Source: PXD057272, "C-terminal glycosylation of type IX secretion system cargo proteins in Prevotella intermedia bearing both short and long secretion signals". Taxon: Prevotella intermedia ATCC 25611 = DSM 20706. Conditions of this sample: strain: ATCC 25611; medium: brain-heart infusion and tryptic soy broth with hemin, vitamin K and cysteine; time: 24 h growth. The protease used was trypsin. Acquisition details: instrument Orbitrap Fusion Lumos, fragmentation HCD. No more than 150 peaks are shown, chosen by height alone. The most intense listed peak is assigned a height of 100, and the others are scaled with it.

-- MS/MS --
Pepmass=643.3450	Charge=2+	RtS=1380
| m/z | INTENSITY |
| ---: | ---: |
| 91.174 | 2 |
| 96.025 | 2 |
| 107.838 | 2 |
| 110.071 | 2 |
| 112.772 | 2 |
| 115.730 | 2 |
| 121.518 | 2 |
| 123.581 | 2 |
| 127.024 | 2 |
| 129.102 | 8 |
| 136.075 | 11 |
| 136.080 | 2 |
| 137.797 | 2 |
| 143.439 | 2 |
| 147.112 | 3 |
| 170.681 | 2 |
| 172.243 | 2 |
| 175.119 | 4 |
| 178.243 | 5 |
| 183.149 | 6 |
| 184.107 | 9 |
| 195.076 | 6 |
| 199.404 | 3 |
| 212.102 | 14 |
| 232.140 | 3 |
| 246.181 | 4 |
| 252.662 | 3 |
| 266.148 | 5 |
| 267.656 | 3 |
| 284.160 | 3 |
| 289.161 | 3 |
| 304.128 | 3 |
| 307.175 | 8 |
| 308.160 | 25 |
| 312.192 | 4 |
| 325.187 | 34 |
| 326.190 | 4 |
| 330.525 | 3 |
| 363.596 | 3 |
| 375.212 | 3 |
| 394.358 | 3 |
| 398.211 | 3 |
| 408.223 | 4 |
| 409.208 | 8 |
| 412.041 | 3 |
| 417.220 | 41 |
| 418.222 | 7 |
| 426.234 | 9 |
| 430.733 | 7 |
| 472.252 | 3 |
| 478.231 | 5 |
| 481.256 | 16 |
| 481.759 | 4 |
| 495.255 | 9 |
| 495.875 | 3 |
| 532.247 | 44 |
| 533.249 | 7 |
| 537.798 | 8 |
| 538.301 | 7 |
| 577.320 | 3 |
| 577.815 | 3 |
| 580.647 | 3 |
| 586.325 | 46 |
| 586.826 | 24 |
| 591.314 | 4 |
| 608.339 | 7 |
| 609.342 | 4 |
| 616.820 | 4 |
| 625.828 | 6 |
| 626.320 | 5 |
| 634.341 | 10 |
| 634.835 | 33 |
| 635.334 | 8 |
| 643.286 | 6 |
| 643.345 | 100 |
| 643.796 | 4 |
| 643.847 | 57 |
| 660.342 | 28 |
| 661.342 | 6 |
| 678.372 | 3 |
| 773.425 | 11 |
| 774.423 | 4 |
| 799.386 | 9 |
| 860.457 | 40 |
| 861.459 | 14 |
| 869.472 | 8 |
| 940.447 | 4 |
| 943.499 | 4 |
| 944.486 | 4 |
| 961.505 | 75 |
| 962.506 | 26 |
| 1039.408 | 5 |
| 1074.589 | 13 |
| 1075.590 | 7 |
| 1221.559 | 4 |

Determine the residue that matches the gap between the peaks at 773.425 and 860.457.
The gap is 87.032, which matches serine (S), residue mass 87.032.

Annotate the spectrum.
ion	m/z
y1	175.119
y2	289.161
y3	417.220
y4	532.247
y5	660.342
y6	773.425
y7	860.457
y7 2+	430.733
y8	961.505
y8 2+	481.256
y9	1074.589
y9 2+	537.798
y10 2+	586.325
b2	212.102
b3	325.187
b4	426.234
b8	869.472
y8-H2O	943.499
y8-NH3	944.486
y8-H2O 2+	472.252
y10-H2O 2+	577.320
y10-NH3 2+	577.815
b2-NH3	195.076
b3-H2O	307.175
b3-NH3	308.160
b4-H2O	408.223
b4-NH3	409.208
b5-H2O	495.255
b6-H2O	608.339
a2	184.107
precursor-H2O 2+	634.341
precursor-NH3 2+	634.835
precursor 2+	643.345
internal-PIT	312.192
b3 13C	326.190
y3 13C	418.222
y8 2+ 13C	481.759
y4 13C	533.249
y9 2+ 13C	538.301
y10 2+ 13C	586.826
b6-H2O 13C	609.342
precursor-NH3 2+ 13C	635.334
precursor 2+ 13C	643.847
y5 13C	661.342
y6 13C	774.423
y7 13C	861.459
y8 13C	962.506
y9 13C	1075.590

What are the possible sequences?
NPITSIKN[Deamidated]QNR
Estimated probability: 98%

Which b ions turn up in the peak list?
b2, b3, b4 and b8.

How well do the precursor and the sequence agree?
The computed m/z is 643.3466; the error is therefore -2.5 ppm.